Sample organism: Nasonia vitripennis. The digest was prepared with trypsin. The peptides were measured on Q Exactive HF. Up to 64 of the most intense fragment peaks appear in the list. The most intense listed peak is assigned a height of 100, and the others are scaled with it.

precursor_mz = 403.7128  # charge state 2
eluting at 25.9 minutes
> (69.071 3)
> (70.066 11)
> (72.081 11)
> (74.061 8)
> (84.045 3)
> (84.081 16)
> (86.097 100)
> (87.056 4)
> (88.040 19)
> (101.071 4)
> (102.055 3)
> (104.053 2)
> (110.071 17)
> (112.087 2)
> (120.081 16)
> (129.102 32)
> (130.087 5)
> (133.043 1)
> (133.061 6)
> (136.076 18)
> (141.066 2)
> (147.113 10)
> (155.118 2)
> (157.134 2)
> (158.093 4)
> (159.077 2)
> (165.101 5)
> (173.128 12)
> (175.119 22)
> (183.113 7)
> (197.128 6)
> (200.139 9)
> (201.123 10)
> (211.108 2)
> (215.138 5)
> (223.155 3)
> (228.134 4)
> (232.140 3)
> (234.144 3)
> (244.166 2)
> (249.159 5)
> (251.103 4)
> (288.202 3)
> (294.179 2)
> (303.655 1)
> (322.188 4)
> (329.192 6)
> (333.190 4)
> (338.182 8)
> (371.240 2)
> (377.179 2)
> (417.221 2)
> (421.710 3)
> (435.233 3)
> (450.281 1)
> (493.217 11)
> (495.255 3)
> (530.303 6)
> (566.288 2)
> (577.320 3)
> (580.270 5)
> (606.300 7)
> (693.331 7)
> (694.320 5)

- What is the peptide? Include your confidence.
  ISIC[+57.0215]GTR - 0.99

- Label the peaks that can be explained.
  y1 = 175.119 | y3 = 333.190 | y4 = 493.217 | y5 = 606.300 | y5++ = 303.655 | y6 = 693.331 | b2 = 201.123 | y1-NH3 = 158.093 | b2-H2O = 183.113 | a2 = 173.128 | T immonium = 74.061 | L/I immonium = 86.097 | R-NH3 immonium = 112.087 | C(cam) immonium = 133.043

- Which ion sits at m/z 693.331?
  The signal at m/z 693.331 corresponds to y6, namely the last 6 residues (SICGTR), charge 1+.

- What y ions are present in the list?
  y1, y3, y4, y5 and y6.